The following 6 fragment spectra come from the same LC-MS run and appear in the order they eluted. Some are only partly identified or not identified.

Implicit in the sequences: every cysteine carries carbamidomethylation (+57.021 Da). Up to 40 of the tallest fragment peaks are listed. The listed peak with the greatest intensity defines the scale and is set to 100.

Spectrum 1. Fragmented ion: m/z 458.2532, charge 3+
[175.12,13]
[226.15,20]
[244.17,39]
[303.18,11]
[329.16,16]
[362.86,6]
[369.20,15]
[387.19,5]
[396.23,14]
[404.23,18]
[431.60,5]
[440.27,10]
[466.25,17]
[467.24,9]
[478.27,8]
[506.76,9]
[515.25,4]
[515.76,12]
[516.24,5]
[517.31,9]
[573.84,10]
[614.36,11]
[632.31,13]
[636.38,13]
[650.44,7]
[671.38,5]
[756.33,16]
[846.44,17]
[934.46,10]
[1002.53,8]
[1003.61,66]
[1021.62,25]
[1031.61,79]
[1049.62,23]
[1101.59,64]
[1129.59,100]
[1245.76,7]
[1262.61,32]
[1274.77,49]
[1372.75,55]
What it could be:
- GLRS[Phospho]PVRSPVPK (prob. 85%)
- something else (prob. 15%)
Ions assigned: 244.17 (y2), 440.27 (y8^2+), 846.44 (b7), 467.24 (b8^2+), 515.76 (b9^2+), 1129.59 (b10), 226.15 (y2-H2O), 515.25 (y9-NH3^2+), 396.23 (b4-H3PO4), 506.76 (b9-H2O^2+), 1031.61 (b10-H3PO4), 1101.59 (a10), 1372.75 (precursor), 636.38 (PVRSPV internal)

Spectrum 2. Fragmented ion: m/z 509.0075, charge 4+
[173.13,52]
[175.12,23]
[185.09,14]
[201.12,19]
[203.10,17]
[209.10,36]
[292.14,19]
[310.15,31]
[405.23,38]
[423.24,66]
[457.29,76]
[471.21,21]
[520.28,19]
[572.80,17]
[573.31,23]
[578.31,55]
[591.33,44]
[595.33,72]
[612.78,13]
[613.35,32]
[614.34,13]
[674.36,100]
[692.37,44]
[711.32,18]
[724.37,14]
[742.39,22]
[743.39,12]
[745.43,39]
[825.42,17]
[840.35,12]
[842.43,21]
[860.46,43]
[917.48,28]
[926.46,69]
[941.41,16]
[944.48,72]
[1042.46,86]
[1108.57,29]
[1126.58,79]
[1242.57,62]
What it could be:
- AHTLPATVSLTTESS[Phospho]PGKR (prob. 75%)
- AHTLPATVSLTTES[Phospho]SPGKR (prob. 20%)
Same sequence; the site is what is uncertain.
Ions assigned (best match): 175.12 (y1), 457.29 (y4), 711.32 (y6), 840.35 (y7), 941.41 (y8), 471.21 (y8^2+), 1042.46 (y9), 1242.57 (y11), 209.10 (b2), 310.15 (b3), 423.24 (b4), 520.28 (b5), 591.33 (b6), 692.37 (b7), 944.48 (y9-H3PO4), 572.80 (y11-H3PO4^2+), 612.78 (y11-H2O^2+), 292.14 (b3-H2O), 405.23 (b4-H2O), 573.31 (b6-H2O), 674.36 (b7-H2O), 860.46 (b9-H2O), 173.13 (TV-CO internal), 185.09 (TT-H2O internal), 201.12 (TV internal), 203.10 (TT internal)

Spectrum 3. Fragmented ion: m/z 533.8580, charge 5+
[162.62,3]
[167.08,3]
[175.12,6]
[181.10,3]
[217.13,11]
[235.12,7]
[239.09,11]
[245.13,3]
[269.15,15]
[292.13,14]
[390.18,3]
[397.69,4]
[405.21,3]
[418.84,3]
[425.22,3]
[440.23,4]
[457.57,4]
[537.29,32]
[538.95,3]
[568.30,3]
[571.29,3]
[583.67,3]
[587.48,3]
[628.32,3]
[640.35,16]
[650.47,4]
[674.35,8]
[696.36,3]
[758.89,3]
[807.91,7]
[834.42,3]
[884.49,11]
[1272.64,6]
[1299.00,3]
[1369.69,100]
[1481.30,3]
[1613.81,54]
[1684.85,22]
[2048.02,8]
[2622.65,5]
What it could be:
- YQLPS[Phospho]PGSAAPFPHNHPLHPGAHR (prob. 85%)
- YQLPSPGS[Phospho]AAPFPHNHPLHPGAHR (prob. 10%)
Same sequence; the site is what is uncertain.
Ions assigned (best match): 175.12 (y1), 440.23 (y4), 537.29 (y5), 269.15 (y5^2+), 674.35 (y6), 884.49 (y8), 568.30 (y10^2+), 1272.64 (y11), 1369.69 (y12), 758.89 (y13^2+), 1613.81 (y14), 1684.85 (y15), 292.13 (b2), 405.21 (b3), 628.32 (y11-NH3^2+), 834.42 (y15-NH3^2+), 571.29 (b5-H3PO4), 217.13 (PF-CO internal), 235.12 (PH internal), 245.13 (PF internal), 696.36 (PHNHPL internal)

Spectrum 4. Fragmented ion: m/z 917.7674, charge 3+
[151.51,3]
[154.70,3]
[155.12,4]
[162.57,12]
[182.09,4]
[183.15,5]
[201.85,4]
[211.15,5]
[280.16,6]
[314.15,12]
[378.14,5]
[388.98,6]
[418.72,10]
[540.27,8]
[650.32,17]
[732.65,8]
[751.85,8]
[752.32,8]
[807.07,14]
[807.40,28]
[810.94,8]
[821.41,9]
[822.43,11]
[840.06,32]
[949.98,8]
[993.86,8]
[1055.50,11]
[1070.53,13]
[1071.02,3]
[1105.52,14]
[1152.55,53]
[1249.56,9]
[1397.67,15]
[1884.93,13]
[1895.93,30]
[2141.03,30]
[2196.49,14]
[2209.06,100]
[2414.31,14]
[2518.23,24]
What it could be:
- FS[Phospho]PLSPFEEIKPFPPHAGTCIGDK (prob. 60%)
- FSPLS[Phospho]PFEEIKPFPPHAGTCIGDK (prob. 30%)
Same sequence; the site is what is uncertain.
Ions assigned (best match): 1055.50 (y10), 1152.55 (y11), 650.32 (y12^2+), 1895.93 (y17), 1070.53 (y19^2+), 2209.06 (y20-H2O), 314.15 (b3-H3PO4), 183.15 (PL-CO internal), 211.15 (PL internal)

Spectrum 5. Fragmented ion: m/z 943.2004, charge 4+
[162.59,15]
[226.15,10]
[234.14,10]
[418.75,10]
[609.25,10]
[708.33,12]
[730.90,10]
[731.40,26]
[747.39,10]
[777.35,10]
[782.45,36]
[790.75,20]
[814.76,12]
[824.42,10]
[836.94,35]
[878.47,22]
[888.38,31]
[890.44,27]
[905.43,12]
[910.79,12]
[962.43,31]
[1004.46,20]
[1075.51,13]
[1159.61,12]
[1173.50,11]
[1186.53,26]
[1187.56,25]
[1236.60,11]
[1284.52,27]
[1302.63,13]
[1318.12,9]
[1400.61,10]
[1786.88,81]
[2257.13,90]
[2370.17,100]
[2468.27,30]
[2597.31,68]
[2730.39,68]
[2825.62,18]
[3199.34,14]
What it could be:
- VPTLCDFEPLNQHVEVLHQLVQAVQS[Phospho]VDEMSK (prob. 90%)
Ions assigned: 234.14 (y2), 609.25 (y5), 708.33 (y6), 1173.50 (y10), 1400.61 (y12), 962.43 (b8), 890.44 (b15^2+), 2257.13 (b19), 2370.17 (b20), 790.75 (b20^3+), 2597.31 (b22), 777.35 (y7-H3PO4), 1004.46 (y9-H3PO4), 1075.51 (y10-H3PO4), 1284.52 (y11-NH3), 1302.63 (y12-H3PO4), 1786.88 (y31-H3PO4^2+)

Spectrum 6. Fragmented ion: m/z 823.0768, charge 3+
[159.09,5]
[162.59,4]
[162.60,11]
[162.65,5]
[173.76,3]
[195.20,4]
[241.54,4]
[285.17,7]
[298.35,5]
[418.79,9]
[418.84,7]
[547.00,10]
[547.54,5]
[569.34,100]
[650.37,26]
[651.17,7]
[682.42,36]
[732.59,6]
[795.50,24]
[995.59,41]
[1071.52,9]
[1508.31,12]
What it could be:
- S[Phospho]RS[Phospho]PALSSLQWVAEILPPSIR (prob. 15%)
- SRS[Phospho]PALSS[Phospho]LQWVAEILPPSIR (prob. 15%)
- SRS[Phospho]PALS[Phospho]SLQWVAEILPPSIR (prob. 15%)
- something else (prob. 55%)
Same sequence; the site is what is uncertain.
Ions assigned (best match): 569.34 (y5), 285.17 (y5^2+), 682.42 (y6), 795.50 (y7), 995.59 (y9), 159.09 (imm W)

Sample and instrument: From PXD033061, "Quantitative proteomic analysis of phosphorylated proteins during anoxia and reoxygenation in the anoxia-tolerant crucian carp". Species: Carassius carassius. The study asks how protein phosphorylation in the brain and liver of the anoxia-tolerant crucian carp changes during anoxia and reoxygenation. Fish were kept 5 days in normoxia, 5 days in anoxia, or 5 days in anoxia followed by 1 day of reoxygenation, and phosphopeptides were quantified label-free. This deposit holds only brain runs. Sample conditions: material: brain; extract: phosphopeptides (TiO2 enrichment). Protein cleavage by trypsin. Spectrometer: Q Exactive.